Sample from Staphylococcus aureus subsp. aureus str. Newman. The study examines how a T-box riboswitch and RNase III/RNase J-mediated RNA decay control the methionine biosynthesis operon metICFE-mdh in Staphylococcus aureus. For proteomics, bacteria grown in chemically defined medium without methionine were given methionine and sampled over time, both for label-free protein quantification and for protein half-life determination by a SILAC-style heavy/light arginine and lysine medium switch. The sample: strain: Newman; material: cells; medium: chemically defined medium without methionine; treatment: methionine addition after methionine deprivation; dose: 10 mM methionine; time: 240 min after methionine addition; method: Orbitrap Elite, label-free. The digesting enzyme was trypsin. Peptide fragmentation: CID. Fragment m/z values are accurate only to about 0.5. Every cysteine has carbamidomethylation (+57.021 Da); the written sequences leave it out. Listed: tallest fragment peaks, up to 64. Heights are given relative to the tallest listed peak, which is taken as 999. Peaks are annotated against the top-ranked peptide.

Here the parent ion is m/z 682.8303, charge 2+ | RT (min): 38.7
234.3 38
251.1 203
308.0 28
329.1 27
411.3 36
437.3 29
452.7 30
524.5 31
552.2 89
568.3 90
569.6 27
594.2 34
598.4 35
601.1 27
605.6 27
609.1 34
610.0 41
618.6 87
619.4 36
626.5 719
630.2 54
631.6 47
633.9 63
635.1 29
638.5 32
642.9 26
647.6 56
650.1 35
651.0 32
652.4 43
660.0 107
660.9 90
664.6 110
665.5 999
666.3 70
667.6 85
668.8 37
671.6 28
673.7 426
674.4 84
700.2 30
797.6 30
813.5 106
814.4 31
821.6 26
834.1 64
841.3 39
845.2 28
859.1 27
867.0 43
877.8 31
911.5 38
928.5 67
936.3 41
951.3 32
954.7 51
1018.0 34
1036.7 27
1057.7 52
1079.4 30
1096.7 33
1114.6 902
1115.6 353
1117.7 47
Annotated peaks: 411.3 y3 +YTK, 813.5 y7, 928.5 y8 +D, 1057.7 y9 +E, 1114.6 y10 +G, 626.5 y11^2+ +H, 251.1 b2 +IH, 437.3 b4 +GE, 552.2 b5 +D, 954.7 b9, 1117.7 b10 +Y, 664.6 y6-H2O, 911.5 y8-NH3, 1096.7 y10-H2O, 665.5 b6-H2O or y6-NH3, 673.7 precursor-H2O^2+, 814.4 y7 iso1, 1115.6 y10 iso1
Candidate: IHGEDMGTLYTK, very high, 99%
Modified residues: none
Precursor mass error: +1.4 ppm
Explained intensity: 68%
Bonds covered: 7 of 11
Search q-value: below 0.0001
Protein match: NADH-dependent dehydrogenase (NWMN_0155, A0A0H3K6D9)
Protein's organism: Staphylococcus aureus
Precursor neutral mass: 1363.646 Da
Stretches of unproven order: M6-L9, T11-K12